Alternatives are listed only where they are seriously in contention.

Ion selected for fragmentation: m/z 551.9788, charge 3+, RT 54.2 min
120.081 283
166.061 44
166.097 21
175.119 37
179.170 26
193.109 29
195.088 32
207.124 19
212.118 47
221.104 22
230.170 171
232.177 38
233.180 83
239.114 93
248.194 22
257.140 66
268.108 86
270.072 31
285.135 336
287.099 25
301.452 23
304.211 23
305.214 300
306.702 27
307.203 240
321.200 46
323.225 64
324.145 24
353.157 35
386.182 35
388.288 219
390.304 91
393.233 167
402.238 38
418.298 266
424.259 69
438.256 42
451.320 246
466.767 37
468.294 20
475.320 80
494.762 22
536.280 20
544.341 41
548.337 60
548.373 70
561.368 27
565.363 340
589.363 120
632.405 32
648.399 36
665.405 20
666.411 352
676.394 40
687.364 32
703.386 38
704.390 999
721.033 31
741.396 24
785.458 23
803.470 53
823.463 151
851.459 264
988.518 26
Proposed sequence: [TMTpro]-LGNDFHTNK[TMTpro]
Probability: 0.99
Lower-ranked matches: n/a
Molecular formula: C61[13C]14H118N16[15N]4O21
Calculated monoisotopic mass: 1652.9131 Da
Precursor mass error: +0.9 ppm
Intensity explained: 73%
Bond coverage: 8 of 8
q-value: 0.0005
Organism: Mus musculus
Observed mass: 1652.915 Da
Fragment annotation: [(120.081, "Imm-F"), (221.104, "internal HT-H2O"), (239.114, "internal HT"), (257.140, "internal FH-CO"), (285.135, "internal FH"), (287.099, "internal GND"), (305.214, "whole tag"), (353.157, "internal HTN"), (386.182, "internal FHT"), (390.304, "a1"), (393.233, "y4-H2O(2+)"), (402.238, "y4(2+)"), (418.298, "b1"), (451.320, "y1"), (466.767, "y5-H2O(2+)"), (475.320, "b2"), (494.762, "b6(2+)"), (536.280, "b7-H2O(2+)"), (548.337, "y2-NH3"), (561.368, "a3"), (565.363, "y2"), (589.363, "b3"), (648.399, "y3-H2O"), (666.411, "y3"), (676.394, "a4"), (687.364, "b4-NH3"), (704.390, "b4"), (785.458, "y4-H2O"), (803.470, "y4"), (823.463, "a5"), (851.459, "b5"), (988.518, "b6")]

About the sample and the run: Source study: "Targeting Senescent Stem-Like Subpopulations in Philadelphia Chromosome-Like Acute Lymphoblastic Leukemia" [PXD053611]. The sample originates from Mus musculus. Sample details: run type: fraction series; material: leukemia cells from xenograft; health: CRLF2-rearranged Ph-like B-cell acute lymphoblastic leukemia; treatment: ruxolitinib in vivo; extract: TiO2 phosphopeptide enrichment; mixed channels: ruxolitinib 0, 3, 7, 28, 56 days in two xenograft models; fraction: 15. Proteolysis: trypsin. Run on Q Exactive HF, fragmented with HCD.